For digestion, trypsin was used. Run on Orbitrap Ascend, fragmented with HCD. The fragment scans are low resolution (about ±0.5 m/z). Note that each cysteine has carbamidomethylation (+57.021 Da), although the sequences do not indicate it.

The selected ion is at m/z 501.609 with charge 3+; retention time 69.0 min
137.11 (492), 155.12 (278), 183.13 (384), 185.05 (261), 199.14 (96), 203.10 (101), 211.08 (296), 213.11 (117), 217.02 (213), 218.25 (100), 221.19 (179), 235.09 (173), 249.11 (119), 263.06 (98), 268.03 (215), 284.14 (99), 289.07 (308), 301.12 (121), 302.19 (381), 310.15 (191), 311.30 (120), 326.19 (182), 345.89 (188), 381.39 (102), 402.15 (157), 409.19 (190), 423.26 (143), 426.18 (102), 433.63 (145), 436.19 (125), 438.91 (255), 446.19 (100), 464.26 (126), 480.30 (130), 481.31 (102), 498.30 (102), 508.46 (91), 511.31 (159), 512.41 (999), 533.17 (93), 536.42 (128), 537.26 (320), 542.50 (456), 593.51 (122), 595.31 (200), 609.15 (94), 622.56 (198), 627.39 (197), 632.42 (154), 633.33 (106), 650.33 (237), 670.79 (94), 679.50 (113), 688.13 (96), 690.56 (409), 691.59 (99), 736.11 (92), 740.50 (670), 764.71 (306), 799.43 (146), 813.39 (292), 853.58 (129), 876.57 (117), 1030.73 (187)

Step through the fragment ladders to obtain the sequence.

Precursor at m/z 501.609 and 3+, hence neutral mass 1501.805 Da.

With water plus a proton (19.018) as the starting point, the y ladder from the C-terminus reads:
y? 155.12: +136.10 = unidentified residues
y? 302.19: +147.07 = F
y? 512.41: +210.22 = a gap consistent with L/I + P
y? 627.39: +114.98 = D
y? 740.50: +113.11 = L/I
y? 853.58: +113.08 = L/I
Spacing between the final y ion and MH+: 649.23 = unidentified residues

b series, read from the N-terminus, starting from a proton (1.007):
b2 249.11: +248.10 = a gap consistent with F + T, or M(+15.99) + T
b3 409.19: +160.08 = C(+57.02)
b4 537.26: +128.07 = K/Q
b5 650.33: +113.07 = L/I
b7 876.57: +226.24 = a gap consistent with E + P, or L/I + L/I

Partial sequence: {248.10}C(K/Q)LLLD{210.22}F{136.10}. L = Leu or Ile.

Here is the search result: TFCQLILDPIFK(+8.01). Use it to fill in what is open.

TF weighs 248.116, for the gap of 248.10.
PI weighs 210.137, for the gap of 210.22.
K(+8.01) weighs 136.109, for the gap of 136.10.
The peptide's calculated mass is 1501.809 Da.

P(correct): 99%
Labelled peaks: 155.12 -> y1 +K(+8.01); 302.19 -> y2 +F; 512.41 -> y4 +PI; 627.39 -> y5 +D; 740.50 -> y6 +L; 853.58 -> y7 +I; 249.11 -> b2 +TF; 409.19 -> b3 +C; 537.26 -> b4 +Q; 650.33 -> b5 +L; 876.57 -> b7 +IL; 438.91 -> b7^2; 137.11 -> y1-H2O; 221.19 -> a2